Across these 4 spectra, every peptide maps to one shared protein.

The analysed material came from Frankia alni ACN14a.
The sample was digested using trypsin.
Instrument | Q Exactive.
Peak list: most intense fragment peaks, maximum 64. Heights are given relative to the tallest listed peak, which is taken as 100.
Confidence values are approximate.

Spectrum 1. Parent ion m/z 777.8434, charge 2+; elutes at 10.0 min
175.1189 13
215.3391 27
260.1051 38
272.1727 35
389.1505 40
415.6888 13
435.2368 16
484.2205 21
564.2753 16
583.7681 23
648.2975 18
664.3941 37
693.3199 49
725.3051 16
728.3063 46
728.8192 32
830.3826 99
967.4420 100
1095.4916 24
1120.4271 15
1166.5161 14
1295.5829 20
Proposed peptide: VC[Carbamidomethyl]EAQHHEEYPR - almost certain
Matched peaks: {"y7": 967.44, "y6": 830.38, "y5": 693.32, "y11++": 728.31, "b3": 389.15, "b2": 260.11, "y2": 272.17, "y8": 1095.49, "y9++": 583.77, "y7++": 484.22, "y10": 1295.58, "y10++": 648.30, "y4": 564.28, "b6": 725.31, "y3": 435.24, "b9": 1120.43, "y9": 1166.52, "y1": 175.12, "y6++": 415.69}

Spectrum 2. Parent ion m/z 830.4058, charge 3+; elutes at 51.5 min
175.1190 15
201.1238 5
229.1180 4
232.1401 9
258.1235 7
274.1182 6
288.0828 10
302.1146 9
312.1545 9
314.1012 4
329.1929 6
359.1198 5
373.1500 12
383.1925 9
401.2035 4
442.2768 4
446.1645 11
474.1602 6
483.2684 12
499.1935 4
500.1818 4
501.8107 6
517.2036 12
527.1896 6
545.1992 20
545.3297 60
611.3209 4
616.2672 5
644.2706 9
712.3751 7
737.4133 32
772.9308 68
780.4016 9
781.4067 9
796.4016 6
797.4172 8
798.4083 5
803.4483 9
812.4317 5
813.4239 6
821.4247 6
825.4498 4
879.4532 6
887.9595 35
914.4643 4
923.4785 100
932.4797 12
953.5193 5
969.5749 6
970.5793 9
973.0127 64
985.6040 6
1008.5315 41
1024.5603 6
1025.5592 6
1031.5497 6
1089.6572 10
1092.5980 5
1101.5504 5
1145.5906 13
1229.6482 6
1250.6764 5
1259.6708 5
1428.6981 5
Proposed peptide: GDDWAVADDAPATDSPPPIRLPGR - almost certain
Matched peaks: {"y18++": 923.48, "y15++": 772.93, "y19++": 973.01, "y10++": 545.33, "y20++": 1008.53, "y17++": 887.96, "y14++": 737.41, "b5": 545.20, "y1": 175.12, "a5": 517.20, "internal DWA": 373.15, "a4": 446.16, "y10": 1089.66, "b3": 288.08, "y2": 232.14, "internal DW": 302.11, "b6": 644.27, "internal WA": 258.12, "internal DW-CO": 274.12, "y9++": 501.81, "b4": 474.16, "y9-NH3": 985.60, "b5-H2O": 527.19, "y3": 329.19, "y17-NH3++": 879.45, "y18-H2O++": 914.46, "y4": 442.28}

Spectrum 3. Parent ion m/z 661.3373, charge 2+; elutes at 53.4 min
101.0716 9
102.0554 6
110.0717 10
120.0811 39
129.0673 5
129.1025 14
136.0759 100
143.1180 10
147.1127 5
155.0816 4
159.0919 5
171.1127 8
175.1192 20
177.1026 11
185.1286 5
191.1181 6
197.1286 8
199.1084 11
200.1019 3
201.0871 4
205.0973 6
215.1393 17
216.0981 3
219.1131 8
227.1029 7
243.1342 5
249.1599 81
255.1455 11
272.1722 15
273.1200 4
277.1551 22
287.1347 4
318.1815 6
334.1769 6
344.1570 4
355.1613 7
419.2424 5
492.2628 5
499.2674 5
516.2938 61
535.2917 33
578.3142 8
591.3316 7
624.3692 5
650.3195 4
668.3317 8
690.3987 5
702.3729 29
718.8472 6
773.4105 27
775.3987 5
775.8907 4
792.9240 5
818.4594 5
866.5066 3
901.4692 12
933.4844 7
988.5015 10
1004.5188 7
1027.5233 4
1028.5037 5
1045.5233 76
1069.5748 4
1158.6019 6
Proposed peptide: YLGSQAWPFPR - almost certain
Matched peaks: {"imm(Y)": 136.08, "a2": 249.16, "y9": 1045.52, "y4": 516.29, "imm(F)": 120.08, "y5": 702.37, "y6": 773.41, "b2": 277.16, "y1": 175.12, "y2": 272.17, "y7": 901.47, "y2-NH3": 255.15, "internal LG-CO": 143.12, "y8": 988.50, "imm(Q)": 101.07, "internal LG": 171.11, "y10": 1158.60, "b3": 334.18, "imm(W)": 159.09, "y4-NH3": 499.27, "y3": 419.24, "y9-NH3": 1028.50, "internal SQA": 287.13, "internal GSQA": 344.16, "internal GSQ": 273.12, "internal QA": 200.10, "internal SQ": 216.10}

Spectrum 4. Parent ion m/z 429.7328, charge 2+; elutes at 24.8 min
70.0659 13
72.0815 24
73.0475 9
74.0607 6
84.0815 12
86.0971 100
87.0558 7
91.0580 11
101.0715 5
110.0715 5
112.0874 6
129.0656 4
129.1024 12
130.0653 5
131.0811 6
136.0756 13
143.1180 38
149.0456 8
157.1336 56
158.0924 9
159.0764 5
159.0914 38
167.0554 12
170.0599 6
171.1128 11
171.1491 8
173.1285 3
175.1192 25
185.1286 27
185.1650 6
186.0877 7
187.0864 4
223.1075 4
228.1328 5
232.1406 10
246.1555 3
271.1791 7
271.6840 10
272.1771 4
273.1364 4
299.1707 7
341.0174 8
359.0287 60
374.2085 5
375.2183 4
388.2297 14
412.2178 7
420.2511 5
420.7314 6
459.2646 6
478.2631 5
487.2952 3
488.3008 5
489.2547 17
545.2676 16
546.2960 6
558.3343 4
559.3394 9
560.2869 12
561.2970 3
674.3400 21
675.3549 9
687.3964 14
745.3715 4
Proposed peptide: LANAGWAR - almost certain
Matched peaks: {"imm(L/I)": 86.10, "a2": 157.13, "imm(W)": 159.09, "b2": 185.13, "y1": 175.12, "y6": 674.34, "y4": 489.25, "y5": 560.29, "y1-NH3": 158.09, "imm(N)": 87.06, "internal AN": 186.09, "a3": 271.18, "b3": 299.17, "precursor-H2O++": 420.73, "imm(R-NH3)": 112.09, "internal AG-CO": 101.07, "y7": 745.37, "internal AG": 129.07, "y2": 246.16}

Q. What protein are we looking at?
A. NAD(+) diphosphatase (FRAAL0398, Q0RTM5).

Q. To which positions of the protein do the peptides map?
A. LANAGWAR (174-181), VCEAQHHEEYPR (182-193), YLGSQAWPFPR (256-266), GDDWAVADDAPATDSPPPIRLPGR (307-330).

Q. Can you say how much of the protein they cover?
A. Covered: 55 of 345 residues = 16%.